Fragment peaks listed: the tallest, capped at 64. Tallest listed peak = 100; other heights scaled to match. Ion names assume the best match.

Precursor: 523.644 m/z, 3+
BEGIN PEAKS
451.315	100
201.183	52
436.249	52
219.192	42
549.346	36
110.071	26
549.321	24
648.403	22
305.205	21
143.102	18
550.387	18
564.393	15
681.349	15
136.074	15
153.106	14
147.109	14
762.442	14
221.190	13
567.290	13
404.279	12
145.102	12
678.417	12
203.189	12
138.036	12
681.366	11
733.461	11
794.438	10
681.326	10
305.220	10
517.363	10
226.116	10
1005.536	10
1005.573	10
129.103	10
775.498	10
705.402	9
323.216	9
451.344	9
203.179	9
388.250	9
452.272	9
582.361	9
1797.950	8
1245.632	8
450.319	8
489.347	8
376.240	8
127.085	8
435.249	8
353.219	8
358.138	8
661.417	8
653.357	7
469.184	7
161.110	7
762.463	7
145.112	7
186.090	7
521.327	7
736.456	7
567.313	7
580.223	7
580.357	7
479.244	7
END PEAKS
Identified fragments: 451.32 y_1 +K(itraq8), 564.39 y_2 +I, 736.46 y_4 +GD, 436.25 b_1 +(itraq8)-M, 549.35 b_2 +L, 648.40 b_3 +V, 762.44 b_5 +GG, 1005.54 b_8 +AGD, 661.42 y_3-H2O, 452.27 y_7-H2O²⁺
Best candidate: (itraq8)-MLVGGAGDIK(itraq8)
Match confidence: confident
Not ruled out: none
Intensity explained: 30%
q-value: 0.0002
Protein match: T-complex protein 1 subunit zeta (Ahy_A04g017088, A0A445D9Y2)
Position in protein: 45-54
Organism: Arachis hypogaea
Order taken from the database: G7-D8

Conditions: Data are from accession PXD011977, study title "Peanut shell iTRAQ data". Source species: Arachis hypogaea. Sample conditions: run type: fraction series; material: shell; extract: high-pH reversed-phase peptide fraction; itraq channels: mixed treatment conditions. Peptides were generated by digestion with trypsin. The mass spectrometer was TripleTOF 5600.